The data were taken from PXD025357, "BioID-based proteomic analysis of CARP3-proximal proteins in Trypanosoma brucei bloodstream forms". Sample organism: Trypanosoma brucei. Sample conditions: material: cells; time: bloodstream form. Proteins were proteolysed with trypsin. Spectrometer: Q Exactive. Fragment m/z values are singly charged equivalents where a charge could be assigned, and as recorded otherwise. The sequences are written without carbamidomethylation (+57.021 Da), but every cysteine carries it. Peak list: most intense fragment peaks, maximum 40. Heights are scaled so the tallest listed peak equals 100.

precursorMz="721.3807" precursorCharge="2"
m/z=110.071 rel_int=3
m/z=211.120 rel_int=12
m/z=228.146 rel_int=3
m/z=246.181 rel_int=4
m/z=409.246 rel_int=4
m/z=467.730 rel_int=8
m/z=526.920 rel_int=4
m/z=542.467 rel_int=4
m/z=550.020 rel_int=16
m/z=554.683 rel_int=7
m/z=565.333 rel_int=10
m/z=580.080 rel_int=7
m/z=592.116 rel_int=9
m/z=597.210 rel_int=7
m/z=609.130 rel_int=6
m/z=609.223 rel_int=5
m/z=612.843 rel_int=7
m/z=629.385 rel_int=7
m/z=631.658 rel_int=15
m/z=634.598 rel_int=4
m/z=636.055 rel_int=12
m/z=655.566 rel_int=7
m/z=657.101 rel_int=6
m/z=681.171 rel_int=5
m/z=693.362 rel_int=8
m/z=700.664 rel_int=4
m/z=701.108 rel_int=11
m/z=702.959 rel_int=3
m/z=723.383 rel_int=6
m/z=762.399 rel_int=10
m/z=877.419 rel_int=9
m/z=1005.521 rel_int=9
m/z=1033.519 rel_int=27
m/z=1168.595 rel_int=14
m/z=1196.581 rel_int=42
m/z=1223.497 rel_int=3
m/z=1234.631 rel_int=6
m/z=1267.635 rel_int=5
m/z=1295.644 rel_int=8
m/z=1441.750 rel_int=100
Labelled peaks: 246.181 = y2 | 409.246 = y3 | 565.333 = y5 | 228.146 = b2 | 762.399 = b8 | 877.419 = b9 | 467.730 = b10++ | 1033.519 = b11 | 1196.581 = b12 | 1295.644 = b13 | 211.120 = b2-NH3 | 1005.521 = a11 | 1441.750 = p | 110.071 = H immonium
Sequences that fit:
* ARPAAGTHN(+0.98)GVYVK, probability 0.98
Molecular formula: C63H100N20O19 | Monoisotopic mass: 1440.7474 Da | Precursor error: -0.4 ppm | Cleavages seen: 7 of 13 | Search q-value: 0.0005 | Neutral mass: 1440.747 Da | Residues whose order the peaks leave open: A1-R2, P3-H8